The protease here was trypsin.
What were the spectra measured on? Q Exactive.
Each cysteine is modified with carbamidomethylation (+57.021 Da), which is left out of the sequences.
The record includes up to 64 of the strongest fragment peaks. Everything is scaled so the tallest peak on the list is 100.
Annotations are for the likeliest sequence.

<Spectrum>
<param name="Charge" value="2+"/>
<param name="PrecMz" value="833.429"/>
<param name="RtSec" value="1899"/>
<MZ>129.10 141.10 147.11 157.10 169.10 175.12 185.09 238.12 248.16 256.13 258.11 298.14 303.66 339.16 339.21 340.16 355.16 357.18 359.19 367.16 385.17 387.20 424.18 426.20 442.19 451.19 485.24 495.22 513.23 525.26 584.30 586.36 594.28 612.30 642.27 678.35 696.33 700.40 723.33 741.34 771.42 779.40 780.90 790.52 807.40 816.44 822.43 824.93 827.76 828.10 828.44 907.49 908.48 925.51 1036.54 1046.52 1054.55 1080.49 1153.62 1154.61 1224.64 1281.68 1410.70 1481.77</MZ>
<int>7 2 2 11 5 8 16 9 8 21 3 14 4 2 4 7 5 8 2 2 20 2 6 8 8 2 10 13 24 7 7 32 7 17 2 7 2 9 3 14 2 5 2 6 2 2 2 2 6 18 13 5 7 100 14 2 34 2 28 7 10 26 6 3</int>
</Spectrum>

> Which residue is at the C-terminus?
Lysine [K].

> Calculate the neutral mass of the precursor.
The neutral mass is 1664.843 Da, from (m/z − 1.00728) × 2.

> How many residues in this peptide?
Peptide length = 17 residues.

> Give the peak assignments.
| m/z | ion |
|---|---|
| 147.11 | y1 +K |
| 248.16 | y2 +T |
| 586.36 | y5 +PLQ |
| 700.40 | y6 +N |
| 925.51 | y9 +PGA |
| 1054.55 | y10 +E |
| 1153.62 | y11 +V |
| 1224.64 | y12 +A |
| 1281.68 | y13 +G |
| 1481.77 | y15 +AE |
| 185.09 | b2 +SP |
| 256.13 | b3 +A |
| 385.17 | b4 +E |
| 442.19 | b5 +G |
| 513.23 | b6 +A |
| 612.30 | b7 +V |
| 741.34 | b8 +E |
| 1080.49 | b12 |
| 129.10 | y1-H2O |
| 359.19 | y3-NH3 |
| 907.49 | y9-H2O |
| 908.48 | y9-NH3 |
| 1036.54 | y10-H2O |
| 780.90 | y16-H2O^2 |
| 238.12 | b3-H2O |
| 367.16 | b4-H2O |
| 424.18 | b5-H2O |
| 495.22 | b6-H2O |
| 594.28 | b7-H2O |
| 723.33 | b8-H2O |
| 157.10 | a2 |
| 357.18 | a4 |
| 485.24 | a6 |
| 584.30 | a7 |
| 141.10 | int PA-CO |
| 169.10 | int PA |
| 258.11 | int AEG |
| 298.14 | int PAE |
| 339.21 | int PLQ |
| 340.16 | int PGAN |
| 355.16 | int PAEG |
| 426.20 | int PAEGA |
| 525.26 | int PAEGAV |

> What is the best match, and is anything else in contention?
SPAEGAVEPGANPLQTK - secure, 99%

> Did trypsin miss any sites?
None present.

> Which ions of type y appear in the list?
y1, y2, y5, y6, y9, y10, y11, y12, y13 and y15.

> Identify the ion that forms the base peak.
The ion at m/z 925.51 is y9, corresponding to the last 9 residues (PGANPLQTK), charge 1+.